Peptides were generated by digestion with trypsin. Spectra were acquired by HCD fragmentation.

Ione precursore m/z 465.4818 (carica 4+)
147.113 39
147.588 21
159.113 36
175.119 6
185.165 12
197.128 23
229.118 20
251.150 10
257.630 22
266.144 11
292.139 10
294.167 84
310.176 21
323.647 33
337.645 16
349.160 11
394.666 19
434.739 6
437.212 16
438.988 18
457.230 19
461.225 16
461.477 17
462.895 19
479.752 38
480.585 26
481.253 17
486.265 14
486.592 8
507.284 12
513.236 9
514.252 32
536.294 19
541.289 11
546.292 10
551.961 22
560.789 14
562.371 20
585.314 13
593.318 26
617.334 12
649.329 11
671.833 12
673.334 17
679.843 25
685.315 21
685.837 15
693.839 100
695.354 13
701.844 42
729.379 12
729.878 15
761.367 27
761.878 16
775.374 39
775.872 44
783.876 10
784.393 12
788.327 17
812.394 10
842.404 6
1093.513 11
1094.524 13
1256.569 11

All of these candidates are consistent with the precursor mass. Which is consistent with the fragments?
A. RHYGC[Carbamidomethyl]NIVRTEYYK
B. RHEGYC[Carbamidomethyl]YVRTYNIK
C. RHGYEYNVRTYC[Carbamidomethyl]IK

A. Totals of matched b and y ions: 19 for A, 3 for B and 6 for C.

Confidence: 99%
Identified fragments: 693.839 is b11++, 294.167 is b2, 775.872 is b12++ M+1, 701.844 is y11++, 775.374 is b12++, 147.113 is y1, 479.752 is y7++, 514.252 is b4, 593.318 is y9++, 257.630 is b4++, 685.315 is y5-H2O, 310.176 is y2, 147.588 is b2++, 229.118 is b3++, 457.230 is b3, 462.895 is b11+++, 536.294 is y8++, 394.666 is b6++, 788.327 is b6, 673.334 is y10++, 461.477 is parent-NH3++++ M+1, 461.225 is parent-NH3++++, 337.645 is b5++, 486.265 is internal VRTE, 842.404 is y6-NH3